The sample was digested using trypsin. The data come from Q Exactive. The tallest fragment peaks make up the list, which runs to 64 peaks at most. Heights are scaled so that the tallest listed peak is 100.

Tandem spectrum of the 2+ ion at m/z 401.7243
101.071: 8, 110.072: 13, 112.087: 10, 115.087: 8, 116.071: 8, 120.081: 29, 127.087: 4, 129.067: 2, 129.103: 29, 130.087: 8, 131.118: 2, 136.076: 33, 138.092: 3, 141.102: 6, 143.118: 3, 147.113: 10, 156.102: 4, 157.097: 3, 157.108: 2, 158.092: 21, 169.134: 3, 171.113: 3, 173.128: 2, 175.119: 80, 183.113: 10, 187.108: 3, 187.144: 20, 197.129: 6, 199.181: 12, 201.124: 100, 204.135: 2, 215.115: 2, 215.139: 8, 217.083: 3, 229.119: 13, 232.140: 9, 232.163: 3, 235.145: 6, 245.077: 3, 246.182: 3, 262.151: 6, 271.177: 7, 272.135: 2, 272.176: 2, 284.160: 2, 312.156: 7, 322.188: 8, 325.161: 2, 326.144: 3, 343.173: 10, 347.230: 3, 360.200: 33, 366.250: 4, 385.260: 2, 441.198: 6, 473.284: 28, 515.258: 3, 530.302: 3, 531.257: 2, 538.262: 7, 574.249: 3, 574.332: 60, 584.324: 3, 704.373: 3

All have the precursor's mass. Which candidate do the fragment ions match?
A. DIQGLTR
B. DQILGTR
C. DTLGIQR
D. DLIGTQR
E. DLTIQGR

Choose E, DLTIQGR.

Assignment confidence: secure
Peak identities: [(175.119, "y1 +R"), (232.140, "y2 +G"), (360.200, "y3 +Q"), (473.284, "y4 +I"), (574.332, "y5 +T"), (229.119, "b2 +DL"), (157.108, "y1-18"), (158.092, "y1-17"), (215.115, "y2-17"), (343.173, "y3-17"), (312.156, "b3-18"), (201.124, "a2"), (187.144, "int(LT-28)"), (197.129, "int(LT-18)"), (215.139, "int(LT)"), (101.071, "immonium Q"), (112.087, "immonium R-17")]